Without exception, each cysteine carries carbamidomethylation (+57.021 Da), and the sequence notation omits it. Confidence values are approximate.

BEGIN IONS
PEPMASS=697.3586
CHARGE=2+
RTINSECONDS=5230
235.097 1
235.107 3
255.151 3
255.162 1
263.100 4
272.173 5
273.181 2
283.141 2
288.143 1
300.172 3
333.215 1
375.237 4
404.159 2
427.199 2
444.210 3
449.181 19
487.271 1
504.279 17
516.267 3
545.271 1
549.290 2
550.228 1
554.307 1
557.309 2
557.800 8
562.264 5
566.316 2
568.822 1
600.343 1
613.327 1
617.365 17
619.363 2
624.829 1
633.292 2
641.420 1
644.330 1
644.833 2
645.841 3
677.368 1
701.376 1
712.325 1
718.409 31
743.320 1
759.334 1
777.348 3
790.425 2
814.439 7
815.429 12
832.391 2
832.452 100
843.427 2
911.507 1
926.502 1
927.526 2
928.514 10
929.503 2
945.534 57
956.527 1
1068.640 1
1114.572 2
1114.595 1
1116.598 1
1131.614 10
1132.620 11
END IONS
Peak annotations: 375.237 = y3, 504.279 = y4, 617.365 = y5, 718.409 = y6, 832.452 = y7, 945.534 = y8, 1131.614 = y9, 566.316 = y9²⁺, 263.100 = b2, 449.181 = b3, 562.264 = b4, 777.348 = b6, 600.343 = y5-NH3, 701.376 = y6-NH3, 814.439 = y7-H2O, 815.429 = y7-NH3, 927.526 = y8-H2O, 928.514 = y8-NH3, 1114.595 = y9-NH3, 557.309 = y9-H2O²⁺, 557.800 = y9-NH3²⁺, 759.334 = b6-H2O, 235.107 = a2, 300.172 = int(WL), 1132.620 = y9 13C
First choice: DFWLNTLESIR
Assignment confidence: 99%
Precursor mass error: -0.8 ppm
Bonds covered: 7 of 10

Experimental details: The sample is from Adineta vaga. Conditions of this sample: material: whole animal soluble protein extract. Digestion was done with trypsin. Data were collected on timsTOF Pro.